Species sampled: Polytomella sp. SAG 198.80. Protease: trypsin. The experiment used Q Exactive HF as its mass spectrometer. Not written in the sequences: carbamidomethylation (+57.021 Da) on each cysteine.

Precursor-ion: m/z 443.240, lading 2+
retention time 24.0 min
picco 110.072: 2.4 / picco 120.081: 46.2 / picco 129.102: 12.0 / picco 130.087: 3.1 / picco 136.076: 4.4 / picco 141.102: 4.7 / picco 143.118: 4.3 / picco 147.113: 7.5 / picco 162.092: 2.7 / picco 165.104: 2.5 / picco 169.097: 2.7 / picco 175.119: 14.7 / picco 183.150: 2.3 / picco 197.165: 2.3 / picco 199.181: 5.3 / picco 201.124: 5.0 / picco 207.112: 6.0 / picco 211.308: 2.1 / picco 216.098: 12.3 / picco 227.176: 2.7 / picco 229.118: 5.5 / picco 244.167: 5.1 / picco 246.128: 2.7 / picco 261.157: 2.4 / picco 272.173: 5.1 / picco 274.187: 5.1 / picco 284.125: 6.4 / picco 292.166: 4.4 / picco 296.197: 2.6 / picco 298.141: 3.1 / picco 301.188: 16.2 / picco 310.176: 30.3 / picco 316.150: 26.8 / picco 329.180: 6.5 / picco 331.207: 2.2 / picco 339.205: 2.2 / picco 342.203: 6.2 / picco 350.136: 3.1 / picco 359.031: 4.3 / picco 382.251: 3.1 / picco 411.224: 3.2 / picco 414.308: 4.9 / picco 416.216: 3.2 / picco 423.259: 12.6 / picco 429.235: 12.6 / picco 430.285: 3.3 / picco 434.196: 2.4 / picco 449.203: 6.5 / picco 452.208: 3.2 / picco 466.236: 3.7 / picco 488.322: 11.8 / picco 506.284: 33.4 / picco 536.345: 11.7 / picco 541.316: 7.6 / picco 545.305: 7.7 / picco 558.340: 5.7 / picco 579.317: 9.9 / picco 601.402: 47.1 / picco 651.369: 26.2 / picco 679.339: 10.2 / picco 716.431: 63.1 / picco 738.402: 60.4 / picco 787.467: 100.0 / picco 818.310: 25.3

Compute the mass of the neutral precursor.
The neutral mass is 884.465 Da, from (m/z − 1.00728) × 2.

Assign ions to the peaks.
{"imm F": 120.081, "y1-H2O": 129.102, "y1-NH3": 130.087, "imm Y": 136.076, "y1": 147.113, "a2": 207.112, "y2-H2O": 292.166, "internal SDL-H2O": 298.141, "y2": 310.176, "internal SDL": 316.150, "internal DLL": 342.203, "b3": 350.136, "y3": 423.259, "internal SDLL": 429.235, "y4": 536.345, "y5": 651.369, "y6": 738.402}

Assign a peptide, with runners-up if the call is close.
FSDLLYK, probability 0.99

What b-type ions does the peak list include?
b3.

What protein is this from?
H(+)-transporting two-sector ATPase (PPAR00522_LOCUS7494, A0A6U0VAK8, Polytomella parva), residues 568 to 574.

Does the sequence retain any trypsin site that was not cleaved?
Missed sites: 0.